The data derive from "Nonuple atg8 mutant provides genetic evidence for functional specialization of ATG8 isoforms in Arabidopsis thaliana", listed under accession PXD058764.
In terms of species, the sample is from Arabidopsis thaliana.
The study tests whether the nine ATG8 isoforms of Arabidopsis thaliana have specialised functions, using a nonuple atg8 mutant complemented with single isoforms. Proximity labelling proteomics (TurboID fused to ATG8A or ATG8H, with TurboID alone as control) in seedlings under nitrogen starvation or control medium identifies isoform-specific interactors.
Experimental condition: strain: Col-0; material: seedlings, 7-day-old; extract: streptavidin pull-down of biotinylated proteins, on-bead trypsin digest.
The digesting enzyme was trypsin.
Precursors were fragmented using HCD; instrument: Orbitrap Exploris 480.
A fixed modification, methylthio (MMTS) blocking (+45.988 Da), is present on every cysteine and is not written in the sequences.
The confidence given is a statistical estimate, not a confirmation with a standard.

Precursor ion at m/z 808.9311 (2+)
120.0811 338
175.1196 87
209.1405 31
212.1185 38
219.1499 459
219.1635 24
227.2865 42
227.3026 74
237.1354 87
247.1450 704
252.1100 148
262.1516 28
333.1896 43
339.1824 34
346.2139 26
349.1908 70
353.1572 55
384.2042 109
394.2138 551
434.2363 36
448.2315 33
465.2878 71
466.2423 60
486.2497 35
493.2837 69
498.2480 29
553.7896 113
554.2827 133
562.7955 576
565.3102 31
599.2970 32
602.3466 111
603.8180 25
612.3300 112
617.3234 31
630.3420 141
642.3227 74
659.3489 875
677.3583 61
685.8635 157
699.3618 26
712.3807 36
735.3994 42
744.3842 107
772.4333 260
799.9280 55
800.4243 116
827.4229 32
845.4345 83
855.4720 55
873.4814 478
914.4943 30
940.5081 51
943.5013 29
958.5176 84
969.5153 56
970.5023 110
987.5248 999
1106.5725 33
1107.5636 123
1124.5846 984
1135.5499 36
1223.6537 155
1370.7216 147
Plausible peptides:
  FVFVHNTLPQTASR, very strong, 99%
PTMs: none; Precursor error: +0.4 ppm; Share of listed intensity explained: 93%; Backbone bonds with an ion: 12 of 13; Measured neutral mass: 1615.848 Da
Assignments:
987.52 y9
1124.58 y10
659.35 y6
247.15 b2
562.80 y10++
394.21 b3
873.48 y8
219.15 a2
120.08 Imm-F
772.43 y7
685.86 y12++
1223.65 y11
252.11 internal HN
1370.72 y12
630.34 b5
554.28 y10-NH3++
1107.56 y10-NH3
800.42 precursor-NH3++
553.79 y10-H2O++
612.33 y11++
602.35 a5
970.50 y9-NH3
384.20 internal FVH
744.38 b6
237.14 internal VH
175.12 y1
958.52 b8
845.43 b7
642.32 y6-NH3
465.29 a4
493.28 b4
466.24 internal HNTL
969.52 y9-H2O
855.47 y8-H2O
799.93 precursor-H2O++
353.16 internal HNT
940.51 b8-H2O
333.19 y3
735.40 y13++
434.24 y4
1106.57 y10-H2O
827.42 b7-H2O
209.14 internal VH-CO
498.25 internal FVHN
262.15 y2
346.21 internal VFV
603.82 y11-NH3++